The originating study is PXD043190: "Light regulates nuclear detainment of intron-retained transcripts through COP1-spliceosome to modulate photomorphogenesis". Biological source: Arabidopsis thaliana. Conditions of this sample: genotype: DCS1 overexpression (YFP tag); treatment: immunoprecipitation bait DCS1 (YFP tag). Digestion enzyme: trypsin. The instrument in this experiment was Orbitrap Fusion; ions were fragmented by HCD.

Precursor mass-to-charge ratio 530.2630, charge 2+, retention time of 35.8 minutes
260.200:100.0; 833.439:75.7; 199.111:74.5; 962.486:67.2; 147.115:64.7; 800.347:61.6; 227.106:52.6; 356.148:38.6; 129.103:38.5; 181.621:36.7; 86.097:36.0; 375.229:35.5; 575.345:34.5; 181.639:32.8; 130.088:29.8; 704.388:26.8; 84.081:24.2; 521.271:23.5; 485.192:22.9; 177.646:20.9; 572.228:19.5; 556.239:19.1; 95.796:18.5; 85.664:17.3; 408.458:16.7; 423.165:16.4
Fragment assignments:
147.115: y1 +K
260.200: y2 +I
375.229: y3 +D
575.345: y5 +SI
704.388: y6 +E
833.439: y7 +E
962.486: y8 +E
227.106: b2 +PE
356.148: b3 +E
485.192: b4 +E
572.228: b5 +S
800.347: b7 +ID
129.103: y1-H2O
130.088: y1-NH3
199.111: a2
521.271: p-H2O(2+)
84.081: immonium K-NH3
86.097: immonium L/I
Peptide matches:
1) PEEESIDIK - almost certain
Modifications: none
Chemical formula: C45H74N10O19
Precursor mass error: -1.6 ppm
Intensity explained: 82%
Neutral mass: 1058.511 Da